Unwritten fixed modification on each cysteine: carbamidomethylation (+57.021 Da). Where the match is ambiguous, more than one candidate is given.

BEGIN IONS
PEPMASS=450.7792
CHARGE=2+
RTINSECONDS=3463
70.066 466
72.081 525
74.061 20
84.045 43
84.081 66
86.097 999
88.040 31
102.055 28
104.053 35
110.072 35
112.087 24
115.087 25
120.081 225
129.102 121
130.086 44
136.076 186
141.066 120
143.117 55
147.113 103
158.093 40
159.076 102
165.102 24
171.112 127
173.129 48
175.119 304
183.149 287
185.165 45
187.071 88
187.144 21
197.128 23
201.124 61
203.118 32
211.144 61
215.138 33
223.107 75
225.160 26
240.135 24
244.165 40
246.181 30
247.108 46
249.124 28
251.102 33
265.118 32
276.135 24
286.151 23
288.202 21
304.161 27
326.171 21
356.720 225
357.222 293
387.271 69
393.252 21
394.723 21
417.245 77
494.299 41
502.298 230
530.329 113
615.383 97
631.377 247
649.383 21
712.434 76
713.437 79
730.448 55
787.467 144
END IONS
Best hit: LGVTLIER (confidence 0.99)
Chemical formula: C40H73N11O12
Calculated monoisotopic mass: 899.5440 Da
Mass error: -0.2 ppm
Intensity explained: 50%
Bonds covered: 7 of 7
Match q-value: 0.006
Observed mass: 899.544 Da
Stretches of unproven order: none
Assignments:
72.08 V immonium
74.06 T immonium
84.05 E-H2O immonium
86.10 L/I immonium
102.06 E immonium
112.09 R-NH3 immonium
143.12 a(2)+
158.09 y(1)-NH3+
171.11 b(2)+
173.13 int(VT-CO)
175.12 y(1)+
187.14 int(TL-CO)
197.13 int(TL-H2O)
201.12 int(VT)
215.14 int(TL)
286.15 y(2)-H2O+
304.16 y(2)+
356.72 y(6)-H2O++
417.25 y(3)+
530.33 y(4)+
631.38 y(5)+
712.43 y(6)-H2O+
730.45 y(6)+
787.47 y(7)+

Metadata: Protein digestion was performed with trypsin. Note that the data were acquired on Q Exactive HF-X with HCD fragmentation.